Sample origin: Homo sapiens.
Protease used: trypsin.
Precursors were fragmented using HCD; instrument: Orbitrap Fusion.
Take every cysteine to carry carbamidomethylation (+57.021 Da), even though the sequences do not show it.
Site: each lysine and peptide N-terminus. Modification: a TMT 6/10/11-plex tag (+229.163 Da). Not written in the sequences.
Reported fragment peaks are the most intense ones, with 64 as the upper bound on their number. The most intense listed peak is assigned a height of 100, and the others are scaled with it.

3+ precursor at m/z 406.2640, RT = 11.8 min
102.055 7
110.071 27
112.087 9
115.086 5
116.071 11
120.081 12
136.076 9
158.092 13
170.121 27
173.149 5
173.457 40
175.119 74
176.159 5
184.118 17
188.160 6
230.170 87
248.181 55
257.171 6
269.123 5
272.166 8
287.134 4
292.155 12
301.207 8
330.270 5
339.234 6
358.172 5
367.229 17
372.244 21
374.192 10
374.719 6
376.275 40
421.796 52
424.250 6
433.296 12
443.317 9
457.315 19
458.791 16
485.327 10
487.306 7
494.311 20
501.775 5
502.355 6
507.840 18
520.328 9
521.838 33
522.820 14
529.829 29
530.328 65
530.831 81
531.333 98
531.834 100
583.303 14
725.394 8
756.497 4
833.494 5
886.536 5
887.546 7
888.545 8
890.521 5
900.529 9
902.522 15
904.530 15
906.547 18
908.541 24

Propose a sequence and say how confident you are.
AAIKAER (98%)

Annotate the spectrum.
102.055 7 Imm-E
110.071 27 n/a
112.087 9 Imm-R-NH3
115.086 5 n/a
116.071 11 n/a
120.081 12 n/a
136.076 9 n/a
158.092 13 y1-NH3+
170.121 27 n/a
173.149 5 n/a
173.457 40 n/a
175.119 74 y1+
176.159 5 n/a
184.118 17 n/a
188.160 6 n/a
230.170 87 whole tag
248.181 55 n/a
257.171 6 n/a
269.123 5 n/a
272.166 8 n/a
287.134 4 y2-NH3+
292.155 12 n/a
301.207 8 b1+
330.270 5 n/a
339.234 6 n/a
358.172 5 y3-NH3+
367.229 17 n/a
372.244 21 b2+
374.192 10 n/a
374.719 6 n/a
376.275 40 n/a
421.796 52 b4++
424.250 6 n/a
433.296 12 n/a
443.317 9 n/a
457.315 19 b5++
458.791 16 y6++
485.327 10 b3+
487.306 7 n/a
494.311 20 n/a
501.775 5 n/a
502.355 6 n/a
507.840 18 n/a
520.328 9 n/a
521.838 33 b6++
522.820 14 n/a
529.829 29 n/a
530.328 65 n/a
530.831 81 n/a
531.333 98 n/a
531.834 100 n/a
583.303 14 n/a
725.394 8 n/a
756.497 4 n/a
833.494 5 n/a
886.536 5 n/a
887.546 7 n/a
888.545 8 n/a
890.521 5 n/a
900.529 9 n/a
902.522 15 n/a
904.530 15 n/a
906.547 18 n/a
908.541 24 n/a